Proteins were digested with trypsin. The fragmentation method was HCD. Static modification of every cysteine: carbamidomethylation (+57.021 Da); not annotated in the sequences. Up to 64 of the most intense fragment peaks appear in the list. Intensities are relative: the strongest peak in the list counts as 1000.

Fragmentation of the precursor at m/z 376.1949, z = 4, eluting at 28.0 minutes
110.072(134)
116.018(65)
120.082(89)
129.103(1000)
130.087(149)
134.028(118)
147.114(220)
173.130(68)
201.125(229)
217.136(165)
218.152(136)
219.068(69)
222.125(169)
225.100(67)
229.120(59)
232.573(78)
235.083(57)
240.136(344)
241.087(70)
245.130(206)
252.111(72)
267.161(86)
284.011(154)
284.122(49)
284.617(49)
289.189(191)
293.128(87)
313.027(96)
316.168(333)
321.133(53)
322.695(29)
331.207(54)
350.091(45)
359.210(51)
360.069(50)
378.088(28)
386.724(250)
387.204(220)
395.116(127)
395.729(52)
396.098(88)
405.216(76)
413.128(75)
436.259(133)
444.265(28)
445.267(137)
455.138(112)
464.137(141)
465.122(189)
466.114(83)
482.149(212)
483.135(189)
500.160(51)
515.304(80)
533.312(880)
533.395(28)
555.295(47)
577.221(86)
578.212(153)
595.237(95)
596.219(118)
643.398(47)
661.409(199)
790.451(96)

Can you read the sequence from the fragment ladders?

With a charge of 4+, the precursor at m/z 376.1949 amounts to 1500.750 Da as a neutral molecule.

The y-ion series, read from the C-terminus, with a start of 19.018 (water plus a proton):
y1 147.114: +128.096 = K
y2 218.152: +71.038 = A
y3 289.189: +71.037 = A
y4 436.259: +147.070 = F
y5 533.312: +97.053 = P
y6 661.409: +128.097 = K
y7 790.451: +129.042 = E
MH+ - last y ion: 711.31 = residues left unassigned

b series, N-terminal end first, starting from the mass of a proton (1.007):
b? 413.128: +412.121 = residues left unassigned
b? 500.160: +87.032 = S

From b 500.160, y 790.451 and the neutral mass: 212.15 = a gap that could be L/I + V

Sequence with mass gaps: [412.121 Da]S[212.15 Da]EKPFAAK.

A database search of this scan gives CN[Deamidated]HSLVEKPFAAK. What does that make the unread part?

C[Carbamidomethyl]N[Deamidated]H weighs 412.117, for the gap of 412.121.
LV weighs 212.152, for the gap of 212.15.
The whole peptide comes to 1500.739 Da, against 1500.750 measured.

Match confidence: very strong, 99%
Peak assignments: [(110.07, "imm. H"), (120.08, "imm. F"), (129.10, "y1-18"), (130.09, "y1-17"), (147.11, "y1"), (201.13, "y2-17"), (217.14, "int. PF-28"), (218.15, "y2"), (225.10, "int. HS"), (229.12, "int. VE"), (245.13, "int. PF"), (267.16, "y5(2+)"), (289.19, "y3"), (316.17, "int. PFA"), (322.70, "y6-17(2+)"), (331.21, "y6(2+)"), (386.72, "y7-18(2+)"), (387.20, "int. PFAA"), (395.12, "b3-18"), (395.73, "y7(2+)"), (396.10, "b3-17"), (413.13, "b3"), (436.26, "y4"), (444.27, "int. KPFA"), (445.27, "y8(2+)"), (482.15, "b4-18"), (483.14, "b4-17"), (500.16, "b4"), (533.31, "y5"), (595.24, "b5-18"), (596.22, "b5-17"), (661.41, "y6"), (790.45, "y7")]